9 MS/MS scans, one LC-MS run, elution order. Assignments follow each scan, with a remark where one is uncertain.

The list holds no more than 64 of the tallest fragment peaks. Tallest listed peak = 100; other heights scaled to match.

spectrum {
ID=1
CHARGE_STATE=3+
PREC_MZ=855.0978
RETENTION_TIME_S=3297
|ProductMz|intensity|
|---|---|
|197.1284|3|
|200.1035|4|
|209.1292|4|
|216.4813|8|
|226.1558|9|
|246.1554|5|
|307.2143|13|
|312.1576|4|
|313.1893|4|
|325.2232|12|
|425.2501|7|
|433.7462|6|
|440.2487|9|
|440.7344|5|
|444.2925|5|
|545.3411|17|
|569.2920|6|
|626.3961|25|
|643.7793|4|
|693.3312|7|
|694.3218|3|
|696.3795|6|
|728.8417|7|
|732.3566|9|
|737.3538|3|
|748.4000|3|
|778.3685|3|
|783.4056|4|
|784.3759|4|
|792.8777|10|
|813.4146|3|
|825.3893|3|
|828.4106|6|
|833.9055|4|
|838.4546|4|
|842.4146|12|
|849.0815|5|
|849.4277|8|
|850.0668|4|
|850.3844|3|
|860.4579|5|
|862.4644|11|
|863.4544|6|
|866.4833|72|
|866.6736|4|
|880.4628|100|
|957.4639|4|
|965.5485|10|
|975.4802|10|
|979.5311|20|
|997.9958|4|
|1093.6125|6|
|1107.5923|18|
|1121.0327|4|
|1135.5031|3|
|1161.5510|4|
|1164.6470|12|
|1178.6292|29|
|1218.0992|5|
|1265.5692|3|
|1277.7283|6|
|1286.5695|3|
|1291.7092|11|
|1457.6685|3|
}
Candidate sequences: no peptide assigned

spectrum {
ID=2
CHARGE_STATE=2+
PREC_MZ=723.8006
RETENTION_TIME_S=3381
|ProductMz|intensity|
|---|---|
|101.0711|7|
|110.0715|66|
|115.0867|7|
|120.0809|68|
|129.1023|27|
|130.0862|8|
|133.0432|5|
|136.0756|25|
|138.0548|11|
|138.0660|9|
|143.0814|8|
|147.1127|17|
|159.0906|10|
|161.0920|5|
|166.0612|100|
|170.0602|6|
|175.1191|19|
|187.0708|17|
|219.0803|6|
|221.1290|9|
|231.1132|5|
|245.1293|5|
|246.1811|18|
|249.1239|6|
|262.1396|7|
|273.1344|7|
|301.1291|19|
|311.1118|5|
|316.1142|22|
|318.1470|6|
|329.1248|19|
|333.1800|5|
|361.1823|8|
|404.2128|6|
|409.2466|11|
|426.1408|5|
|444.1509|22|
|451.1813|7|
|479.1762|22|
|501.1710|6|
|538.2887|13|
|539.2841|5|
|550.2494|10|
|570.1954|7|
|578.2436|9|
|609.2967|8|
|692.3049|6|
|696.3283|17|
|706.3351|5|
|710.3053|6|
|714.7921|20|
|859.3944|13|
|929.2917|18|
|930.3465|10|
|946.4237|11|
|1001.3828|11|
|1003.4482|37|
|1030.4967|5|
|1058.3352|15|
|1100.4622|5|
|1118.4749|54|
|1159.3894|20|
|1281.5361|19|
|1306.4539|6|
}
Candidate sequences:
  [+27.9949]-HYDGSYSTFGER - fairly confident, 90%
Theoretical neutral mass: 1445.5848 Da; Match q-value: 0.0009; Source protein: Alpha-2-macroglobulin (A2M, P01023)
Ion assignments:
175.1191 y1
361.1823 y3
609.2967 y5
696.3283 y6
859.3944 y7
946.4237 y8
1003.4482 y9
1118.4749 y10
1281.5361 y11
166.0612 b1
329.1248 b2
444.1509 b3
501.1710 b4
1100.4622 y10-H2O
311.1118 b2-H2O
426.1408 b3-H2O
570.1954 b5-H2O
138.0660 a1
301.1291 a2
714.7921 p-H2O²⁺
187.0708 int GE
221.1290 int TF-CO
231.1132 int TF-H2O
249.1239 int TF
110.0715 H immonium
120.0809 F immonium
136.0756 Y immonium

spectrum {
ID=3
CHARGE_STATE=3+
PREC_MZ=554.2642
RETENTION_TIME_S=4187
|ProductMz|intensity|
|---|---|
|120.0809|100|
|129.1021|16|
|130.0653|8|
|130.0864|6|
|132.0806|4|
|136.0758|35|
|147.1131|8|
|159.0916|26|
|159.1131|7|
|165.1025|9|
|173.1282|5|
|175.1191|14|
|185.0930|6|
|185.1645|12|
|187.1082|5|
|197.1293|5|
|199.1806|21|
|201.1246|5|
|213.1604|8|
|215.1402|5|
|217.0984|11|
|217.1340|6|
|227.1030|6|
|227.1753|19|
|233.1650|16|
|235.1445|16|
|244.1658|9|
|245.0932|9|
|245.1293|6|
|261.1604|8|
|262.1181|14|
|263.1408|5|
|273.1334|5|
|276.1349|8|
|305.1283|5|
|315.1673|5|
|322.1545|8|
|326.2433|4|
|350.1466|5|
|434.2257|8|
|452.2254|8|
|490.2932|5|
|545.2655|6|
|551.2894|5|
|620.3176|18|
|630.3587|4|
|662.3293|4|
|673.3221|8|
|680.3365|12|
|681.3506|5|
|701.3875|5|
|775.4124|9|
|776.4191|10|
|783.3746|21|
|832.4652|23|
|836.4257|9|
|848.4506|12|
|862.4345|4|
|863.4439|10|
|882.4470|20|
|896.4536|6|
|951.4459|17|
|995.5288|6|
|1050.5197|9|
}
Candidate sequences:
  FNWYVDGVEVHN[-17.0265]AK - leaning, 65%
Ion assignments:
147.1131 y1
315.1673 y3
452.2254 y4
551.2894 y5
680.3365 y6
836.4257 y8
951.4459 y9
1050.5197 y10
262.1181 b2
129.1021 y1-H2O
130.0864 y1-NH3
201.1246 y2-NH3
662.3293 y6-H2O
245.0932 b2-NH3
120.0809 F immonium
136.0758 Y immonium
159.0916 W immonium

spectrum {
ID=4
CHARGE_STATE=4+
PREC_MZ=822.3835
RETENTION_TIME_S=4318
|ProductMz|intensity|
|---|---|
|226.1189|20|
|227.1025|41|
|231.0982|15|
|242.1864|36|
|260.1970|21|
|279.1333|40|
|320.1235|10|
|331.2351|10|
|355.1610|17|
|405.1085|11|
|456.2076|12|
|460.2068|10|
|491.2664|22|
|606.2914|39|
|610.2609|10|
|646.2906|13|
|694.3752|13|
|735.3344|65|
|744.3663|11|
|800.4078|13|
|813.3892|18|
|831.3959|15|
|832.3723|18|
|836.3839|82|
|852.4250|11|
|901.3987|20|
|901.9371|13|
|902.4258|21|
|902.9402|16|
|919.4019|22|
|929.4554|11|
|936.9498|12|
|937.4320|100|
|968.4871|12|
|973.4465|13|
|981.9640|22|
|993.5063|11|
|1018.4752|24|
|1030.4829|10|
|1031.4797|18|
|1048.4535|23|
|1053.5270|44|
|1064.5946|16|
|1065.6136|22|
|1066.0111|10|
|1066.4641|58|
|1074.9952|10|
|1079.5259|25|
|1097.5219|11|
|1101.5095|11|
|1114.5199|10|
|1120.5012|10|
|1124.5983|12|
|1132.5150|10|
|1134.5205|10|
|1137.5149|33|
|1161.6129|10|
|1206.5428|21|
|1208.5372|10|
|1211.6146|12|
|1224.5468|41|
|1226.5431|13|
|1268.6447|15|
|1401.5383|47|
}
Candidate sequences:
  LKC[+57.0215]DEWSVNSVGK[+58.0055]IEC[+57.0215]VSAETTEDC[+57.0215]IAK - doubtful, 35%
Ion assignments:
331.2351 y3
491.2664 y4
606.2914 y5
735.3344 y6
836.3839 y7
937.4320 y8
1066.4641 y9
1137.5149 y10
1224.5468 y11
242.1864 b2
646.2906 b5
832.3723 b6
919.4019 b7
460.2068 b7²⁺
1018.4752 b8
1132.5150 b9
902.4258 b15²⁺
1048.4535 y9-H2O
1120.5012 y10-NH3
1206.5428 y11-H2O
901.3987 b7-H2O
1114.5199 b9-H2O
973.4465 b16-H2O²⁺
231.0982 int ET
405.1085 int C[+57.0215]DE

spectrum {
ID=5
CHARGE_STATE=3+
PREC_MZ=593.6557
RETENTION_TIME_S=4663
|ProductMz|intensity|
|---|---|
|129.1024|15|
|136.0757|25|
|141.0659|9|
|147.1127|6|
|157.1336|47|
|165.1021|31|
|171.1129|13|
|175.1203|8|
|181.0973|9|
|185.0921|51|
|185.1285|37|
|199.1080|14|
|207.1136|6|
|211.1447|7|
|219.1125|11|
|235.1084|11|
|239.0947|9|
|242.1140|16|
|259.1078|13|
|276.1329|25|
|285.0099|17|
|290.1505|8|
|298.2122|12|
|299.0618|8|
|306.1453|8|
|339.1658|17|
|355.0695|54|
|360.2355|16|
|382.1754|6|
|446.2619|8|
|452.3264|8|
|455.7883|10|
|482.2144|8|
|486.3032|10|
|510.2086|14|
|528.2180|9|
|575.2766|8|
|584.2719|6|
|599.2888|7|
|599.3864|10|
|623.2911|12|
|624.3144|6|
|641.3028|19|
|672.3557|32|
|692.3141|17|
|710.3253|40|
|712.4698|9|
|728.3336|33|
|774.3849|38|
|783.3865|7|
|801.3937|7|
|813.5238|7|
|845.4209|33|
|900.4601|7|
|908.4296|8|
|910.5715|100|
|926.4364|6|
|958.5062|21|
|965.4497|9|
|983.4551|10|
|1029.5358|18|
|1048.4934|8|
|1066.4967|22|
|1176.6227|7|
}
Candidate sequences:
  ALLAYAFALAGNQDK[+57.0215]R - fairly confident, 90%
Theoretical neutral mass: 1777.9475 Da; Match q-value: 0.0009; Source protein: Alpha-2-macroglobulin (A2M, P01023)
Ion assignments:
175.1203 y1
360.2355 y2
774.3849 y6
845.4209 y7
958.5062 y8
1029.5358 y9
185.1285 b2
298.2122 b3
157.1336 a2
290.1505 int AFA
306.1453 int AYA
382.1754 int YAF
136.0757 Y immonium

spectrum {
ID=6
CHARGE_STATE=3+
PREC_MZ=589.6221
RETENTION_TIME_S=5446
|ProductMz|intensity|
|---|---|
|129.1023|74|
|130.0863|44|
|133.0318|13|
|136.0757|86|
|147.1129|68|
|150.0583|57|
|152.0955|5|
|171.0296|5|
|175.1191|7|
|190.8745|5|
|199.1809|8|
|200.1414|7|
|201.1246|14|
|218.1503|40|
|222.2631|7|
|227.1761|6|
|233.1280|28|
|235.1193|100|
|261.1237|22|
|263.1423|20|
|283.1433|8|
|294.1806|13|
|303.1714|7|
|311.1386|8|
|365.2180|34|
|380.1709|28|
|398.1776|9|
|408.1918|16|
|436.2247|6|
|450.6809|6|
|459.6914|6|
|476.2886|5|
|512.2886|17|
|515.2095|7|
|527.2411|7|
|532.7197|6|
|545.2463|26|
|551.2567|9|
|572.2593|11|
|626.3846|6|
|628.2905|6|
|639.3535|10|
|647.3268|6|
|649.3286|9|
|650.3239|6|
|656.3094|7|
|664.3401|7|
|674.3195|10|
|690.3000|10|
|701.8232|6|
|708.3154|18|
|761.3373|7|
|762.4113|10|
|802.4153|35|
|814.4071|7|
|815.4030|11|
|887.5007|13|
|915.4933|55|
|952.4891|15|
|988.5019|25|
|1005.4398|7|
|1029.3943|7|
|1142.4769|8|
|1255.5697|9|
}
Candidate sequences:
  HPYFYAPELLFFAK plus an aluminium ion in place of three protons (+23.958 Da), site not determined - fairly confident, 90%
Source protein: Albumin (ALB, P02768)
Ion assignments:
147.1129 y1
218.1503 y2
365.2180 y3
512.2886 y4
988.5019 y8
815.4030 y13²⁺
235.1193 b2
398.1776 b3
545.2463 b4
708.3154 b5
1029.3943 b8
515.2095 b8²⁺
1142.4769 b9
1255.5697 b10
628.2905 b10²⁺
701.8232 b11²⁺
129.1023 y1-H2O
130.0863 y1-NH3
200.1414 y2-H2O
201.1246 y2-NH3
380.1709 b3-H2O
527.2411 b4-H2O
690.3000 b5-H2O
761.3373 b6-H2O
199.1809 int LL-CO
227.1761 int LL
233.1280 int PY-CO
261.1237 int PY
283.1433 int YF-CO
311.1386 int YF
408.1918 int PYF
136.0757 Y immonium

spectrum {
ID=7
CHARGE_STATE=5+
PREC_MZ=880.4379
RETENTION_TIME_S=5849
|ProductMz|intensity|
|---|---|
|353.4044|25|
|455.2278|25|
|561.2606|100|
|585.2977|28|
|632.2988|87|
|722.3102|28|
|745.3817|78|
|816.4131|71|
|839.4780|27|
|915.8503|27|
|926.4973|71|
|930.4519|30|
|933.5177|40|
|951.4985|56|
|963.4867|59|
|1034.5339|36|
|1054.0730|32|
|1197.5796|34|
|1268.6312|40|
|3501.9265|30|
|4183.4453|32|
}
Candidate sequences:
  NALFC[+57.0215]LESAWKTAQEGDHGSHVYTKALLAYAFALAGNQDK selected as M+2 - tentative, 55%
Ion assignments:
561.2606 y5
632.2988 y6
745.3817 y7
816.4131 y8
963.4867 y9
1034.5339 y10
1197.5796 y11
1268.6312 y12

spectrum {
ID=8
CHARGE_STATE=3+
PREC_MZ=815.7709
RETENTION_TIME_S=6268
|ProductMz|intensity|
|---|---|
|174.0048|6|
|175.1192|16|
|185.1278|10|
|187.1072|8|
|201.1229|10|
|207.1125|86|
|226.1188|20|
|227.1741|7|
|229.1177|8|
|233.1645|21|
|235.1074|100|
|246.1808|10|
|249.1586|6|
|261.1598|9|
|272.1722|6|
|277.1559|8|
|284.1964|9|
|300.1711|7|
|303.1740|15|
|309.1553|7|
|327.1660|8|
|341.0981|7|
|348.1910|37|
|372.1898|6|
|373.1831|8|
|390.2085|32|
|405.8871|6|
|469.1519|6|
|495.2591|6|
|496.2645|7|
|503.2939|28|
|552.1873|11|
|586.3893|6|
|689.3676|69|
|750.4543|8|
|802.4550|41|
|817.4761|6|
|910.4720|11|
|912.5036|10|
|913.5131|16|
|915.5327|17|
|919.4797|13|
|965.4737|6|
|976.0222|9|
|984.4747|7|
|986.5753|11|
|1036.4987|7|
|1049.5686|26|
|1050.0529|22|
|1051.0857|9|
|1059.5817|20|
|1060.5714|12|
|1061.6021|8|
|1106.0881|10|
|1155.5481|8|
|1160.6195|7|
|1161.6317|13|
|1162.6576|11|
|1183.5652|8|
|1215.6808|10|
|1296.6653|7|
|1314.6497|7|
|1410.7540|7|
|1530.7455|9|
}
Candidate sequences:
  AYIFIDEAH[+57.0215]ITQALIWLSQR - tentative, 55%
  AYIFIDE[+57.0215]AHITQALIWLSQR - doubtful, 10%
  AYIFID[+57.0215]EAHITQALIWLSQR - doubtful, 10%
Same sequence; the site is what is uncertain.
Ion assignments (top candidate):
175.1192 y1
303.1740 y2
390.2085 y3
503.2939 y4
689.3676 y5
802.4550 y6
915.5327 y7
986.5753 y8
1215.6808 y10
919.4797 y15²⁺
976.0222 y16²⁺
1106.0881 y18²⁺
235.1074 b2
348.1910 b3
495.2591 b4
1530.7455 b13
373.1831 y3-NH3
910.4720 y15-H2O²⁺
207.1125 a2
185.1278 int AL
201.1229 int LS
227.1741 int LI
229.1177 int ID
233.1645 int IF-CO
249.1586 int YI-CO
261.1598 int IF
277.1559 int YI
300.1711 int IW

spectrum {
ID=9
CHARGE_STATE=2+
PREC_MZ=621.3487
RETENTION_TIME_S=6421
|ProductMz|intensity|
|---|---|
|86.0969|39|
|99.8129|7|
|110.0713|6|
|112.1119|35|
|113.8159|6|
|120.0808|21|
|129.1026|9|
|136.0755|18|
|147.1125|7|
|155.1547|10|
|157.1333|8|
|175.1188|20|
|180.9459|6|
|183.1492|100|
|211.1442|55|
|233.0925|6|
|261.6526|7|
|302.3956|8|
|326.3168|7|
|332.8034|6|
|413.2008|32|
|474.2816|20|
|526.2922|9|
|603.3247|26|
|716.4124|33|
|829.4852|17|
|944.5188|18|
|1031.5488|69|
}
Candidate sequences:
  [+26.0157]-LASDLLEWIR - leaning, 80%
Ion assignments:
175.1188 y1
474.2816 y3
603.3247 y4
716.4124 y5
829.4852 y6
944.5188 y7
1031.5488 y8
211.1442 b2
413.2008 b4
526.2922 b5
112.1119 a1
183.1492 a2
86.0969 L/I immonium

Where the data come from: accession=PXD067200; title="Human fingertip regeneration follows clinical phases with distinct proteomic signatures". Sample species: Homo sapiens. Conditions of this sample: material: wound fluid; clinical group: fingertip amputation wound; treatment: silicone finger cap. Protease for the digest: trypsin. Instrument: Q Exactive HF.